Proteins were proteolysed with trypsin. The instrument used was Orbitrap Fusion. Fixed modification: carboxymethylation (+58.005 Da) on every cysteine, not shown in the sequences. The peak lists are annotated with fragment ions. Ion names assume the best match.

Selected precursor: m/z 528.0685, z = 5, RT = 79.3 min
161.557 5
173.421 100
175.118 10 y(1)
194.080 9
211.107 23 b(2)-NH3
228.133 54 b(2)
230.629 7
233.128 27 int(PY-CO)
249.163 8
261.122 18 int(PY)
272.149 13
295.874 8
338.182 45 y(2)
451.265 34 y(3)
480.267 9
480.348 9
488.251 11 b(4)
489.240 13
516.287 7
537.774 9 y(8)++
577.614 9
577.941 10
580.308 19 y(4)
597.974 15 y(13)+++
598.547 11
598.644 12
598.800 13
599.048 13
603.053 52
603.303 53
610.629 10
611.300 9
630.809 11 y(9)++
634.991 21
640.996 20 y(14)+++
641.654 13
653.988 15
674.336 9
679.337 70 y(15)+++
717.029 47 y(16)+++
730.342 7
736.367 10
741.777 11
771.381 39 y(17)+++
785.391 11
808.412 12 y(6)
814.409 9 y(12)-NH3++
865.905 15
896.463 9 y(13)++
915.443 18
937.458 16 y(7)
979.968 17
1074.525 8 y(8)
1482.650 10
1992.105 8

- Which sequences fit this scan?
  VQPYLDEFQKKWHEEVEIYR
Confidence: 0.99
Not ruled out: none found

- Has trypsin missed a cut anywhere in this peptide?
  2, after K10 and K11.

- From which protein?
  Apolipoprotein A-I (APOA1, P15497, Bos taurus), residues 120 to 139.